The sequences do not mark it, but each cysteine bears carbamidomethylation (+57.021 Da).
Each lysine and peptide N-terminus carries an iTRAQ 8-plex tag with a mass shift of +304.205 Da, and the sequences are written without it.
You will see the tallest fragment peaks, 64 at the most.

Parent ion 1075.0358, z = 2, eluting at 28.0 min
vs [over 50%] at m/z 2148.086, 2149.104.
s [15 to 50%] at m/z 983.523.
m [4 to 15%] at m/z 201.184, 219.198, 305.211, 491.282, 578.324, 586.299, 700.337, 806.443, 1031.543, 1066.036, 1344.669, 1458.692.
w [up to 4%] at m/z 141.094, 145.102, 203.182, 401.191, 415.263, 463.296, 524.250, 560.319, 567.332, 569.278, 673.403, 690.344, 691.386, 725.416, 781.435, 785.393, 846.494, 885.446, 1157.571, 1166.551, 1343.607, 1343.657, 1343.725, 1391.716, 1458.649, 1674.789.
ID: WSIDGSTDAIVNPANER
ID confidence: 0.90
Also possible: none
PTMs: only the fixed ones
Bonds covered: 7 of 16
Stretches of unproven order: G5-D8, A9-V11, P13-R17
What each peak is: 586.299 -> y5, 700.337 -> y6 +N, 983.523 -> y9 +AIV, 1343.657 -> y13, 1458.692 -> y14 +D, 491.282 -> b1 +W, 578.324 -> b2 +S, 691.386 -> b3 +I, 806.443 -> b4 +D, 1166.551 -> b8, 401.191 -> y3-NH3, 569.278 -> y5-NH3, 560.319 -> b2-H2O, 673.403 -> b3-H2O, 463.296 -> a1, 1066.036 -> p-H2O 2+, 2149.104 -> p, 305.211 -> intact tag

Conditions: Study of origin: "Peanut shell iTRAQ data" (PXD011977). Sampled organism(s): Arachis hypogaea. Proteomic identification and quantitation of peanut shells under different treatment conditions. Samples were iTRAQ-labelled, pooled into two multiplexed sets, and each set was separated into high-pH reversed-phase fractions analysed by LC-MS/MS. The sample: run type: fraction series; material: shell; extract: high-pH reversed-phase peptide fraction; itraq channels: mixed treatment conditions. Cleaved with trypsin. Recorded on TripleTOF 5600.